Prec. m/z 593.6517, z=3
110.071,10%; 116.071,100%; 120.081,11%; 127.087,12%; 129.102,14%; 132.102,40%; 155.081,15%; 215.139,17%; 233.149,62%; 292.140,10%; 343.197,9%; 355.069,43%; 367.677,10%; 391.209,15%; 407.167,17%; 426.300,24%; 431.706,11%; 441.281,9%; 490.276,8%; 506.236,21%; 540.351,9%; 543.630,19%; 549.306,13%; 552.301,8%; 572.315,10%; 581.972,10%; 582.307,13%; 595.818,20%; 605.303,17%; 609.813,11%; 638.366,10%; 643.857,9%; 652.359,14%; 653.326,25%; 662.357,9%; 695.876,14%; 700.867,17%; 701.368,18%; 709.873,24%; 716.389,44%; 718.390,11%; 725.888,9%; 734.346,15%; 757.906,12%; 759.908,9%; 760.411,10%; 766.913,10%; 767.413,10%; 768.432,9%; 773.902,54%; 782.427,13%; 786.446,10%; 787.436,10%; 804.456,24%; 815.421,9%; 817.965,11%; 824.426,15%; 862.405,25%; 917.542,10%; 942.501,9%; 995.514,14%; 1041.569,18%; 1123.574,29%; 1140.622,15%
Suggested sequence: DPGHVVEQLSRSLQTL (firm, 99%)
Mods: none
Calculated monoisotopic mass: 1777.9323 Da
Intensity explained: 48%
Bonds covered: 11 of 15
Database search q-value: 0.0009
From protein: Neuronal pentraxin-2 (NPTX2, P47972)
Location: 119-134
Residues whose order the peaks leave open: D1-H4, S10-R11
Peaks accounted for:
233.149 → y2
773.902 → b14++
132.102 → y1
653.326 → b12++
862.405 → b8
709.873 → b13++
804.456 → y7
506.236 → b5
701.368 → b13-H2O++ iso1
605.303 → b6
215.139 → y2-H2O
700.867 → b13-H2O++
407.167 → b4
824.426 → b15++
734.346 → b7
155.081 → int(PG)
391.209 → int(PGHV)
127.087 → int(PG-CO)
431.706 → b8++
609.813 → b11++
917.542 → y8
110.071 → H immonium
292.140 → int(PGH)
367.677 → b7++
787.436 → y7-NH3
786.446 → y7-H2O
815.421 → b15-H2O++
343.197 → y3-H2O
490.276 → int(PGHVV)

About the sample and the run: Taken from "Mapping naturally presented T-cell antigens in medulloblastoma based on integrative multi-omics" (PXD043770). The material is from Homo sapiens. The sample: material: brain tumor tissue; clinical group: medulloblastoma; extract: HLA class II immunoprecipitation (Tü39 and L243). Data were acquired on peptides that had not been treated with a protease. Instrument: Orbitrap Fusion Lumos; fragmentation: HCD.